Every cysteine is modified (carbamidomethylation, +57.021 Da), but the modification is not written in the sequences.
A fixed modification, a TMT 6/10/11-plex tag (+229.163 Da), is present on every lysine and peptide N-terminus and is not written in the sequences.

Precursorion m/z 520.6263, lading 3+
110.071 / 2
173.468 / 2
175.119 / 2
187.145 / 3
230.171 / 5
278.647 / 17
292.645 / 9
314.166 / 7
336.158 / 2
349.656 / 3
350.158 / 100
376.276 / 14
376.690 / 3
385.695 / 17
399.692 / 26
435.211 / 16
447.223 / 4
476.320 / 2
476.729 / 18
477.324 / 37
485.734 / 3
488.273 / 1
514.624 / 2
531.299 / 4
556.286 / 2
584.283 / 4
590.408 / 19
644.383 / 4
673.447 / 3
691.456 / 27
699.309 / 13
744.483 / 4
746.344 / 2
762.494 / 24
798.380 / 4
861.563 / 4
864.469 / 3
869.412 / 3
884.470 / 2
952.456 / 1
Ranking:
  GCHDVATLTK (99%)
PTMs: only the fixed ones | Elemental formula: C61[13C]8H116N16[15N]2O20S | Error: +1.8 ppm | Matched intensity: 83% | Observed mass: 1558.857 Da
Identified fragments:
* 110.071 = H immonium
* 230.171 = whole tag
* 292.645 = b3++
* 350.158 = b4++
* 376.276 = y1+
* 399.692 = b5++
* 435.211 = b6++
* 447.223 = b2+
* 476.729 = b7-H2O++
* 477.324 = y2+
* 485.734 = b7++
* 514.624 = parent-H2O+++
* 556.286 = a3+
* 584.283 = b3+
* 590.408 = y3+
* 673.447 = y4-H2O+
* 691.456 = y4+
* 699.309 = b4+
* 744.483 = y5-H2O+
* 762.494 = y5+
* 798.380 = b5+
* 861.563 = y6+
* 869.412 = b6+
* 952.456 = b7-H2O+

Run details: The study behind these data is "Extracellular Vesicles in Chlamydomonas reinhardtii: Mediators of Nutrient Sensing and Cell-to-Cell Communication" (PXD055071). The material is from Chlamydomonas reinhardtii. Protease for the digest: trypsin. How were the spectra acquired? On Orbitrap Fusion, using HCD.